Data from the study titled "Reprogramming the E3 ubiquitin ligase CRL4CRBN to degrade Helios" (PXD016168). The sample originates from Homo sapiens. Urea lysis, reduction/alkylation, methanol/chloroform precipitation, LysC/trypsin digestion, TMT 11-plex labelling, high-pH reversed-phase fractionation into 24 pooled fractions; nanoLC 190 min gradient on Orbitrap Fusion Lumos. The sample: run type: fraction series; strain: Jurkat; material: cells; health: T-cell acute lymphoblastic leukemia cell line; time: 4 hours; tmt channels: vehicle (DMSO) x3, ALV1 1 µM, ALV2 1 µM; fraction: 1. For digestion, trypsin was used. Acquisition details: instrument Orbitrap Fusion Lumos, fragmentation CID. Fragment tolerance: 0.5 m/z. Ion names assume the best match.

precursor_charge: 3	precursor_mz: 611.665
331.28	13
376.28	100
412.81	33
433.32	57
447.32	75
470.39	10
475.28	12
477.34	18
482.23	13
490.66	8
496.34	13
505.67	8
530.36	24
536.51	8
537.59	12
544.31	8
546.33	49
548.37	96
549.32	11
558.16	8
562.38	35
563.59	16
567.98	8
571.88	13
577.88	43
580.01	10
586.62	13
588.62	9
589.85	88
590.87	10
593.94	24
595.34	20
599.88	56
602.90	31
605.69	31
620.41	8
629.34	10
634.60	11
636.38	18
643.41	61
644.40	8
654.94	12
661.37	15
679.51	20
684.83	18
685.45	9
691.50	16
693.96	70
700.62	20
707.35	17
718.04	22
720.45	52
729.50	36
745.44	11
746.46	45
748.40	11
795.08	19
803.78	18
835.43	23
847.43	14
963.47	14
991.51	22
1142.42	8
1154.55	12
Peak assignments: y1 376.28; y2 447.32; b9^2+ 496.34; y3-H2O 530.36; y3 548.37; y3 isotope 549.32; b10^2+ 577.88; precursor-H2O^3+ 605.69; b11^2+ 643.41; y4-H2O 661.37; y4 679.51; b12-H2O^2+ 684.83; b12^2+ 693.96; b13-H2O^2+ 720.45; b13^2+ 729.50; y12-H2O^2+ 795.08; y12^2+ 803.78; b9 991.51; b10 1154.55
Best hit: LIVDHNIADYMTAK[TMT6plex] (confidence 98%)
Formula: C79[13C]4H134N19[15N]O24S; Monoisotopic mass: 1831.9705 Da; Intensity explained: 46%; Bond coverage: 6 of 13; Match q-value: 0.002; Precursor neutral mass: 1831.973 Da; Residues whose order the peaks leave open: V3-D9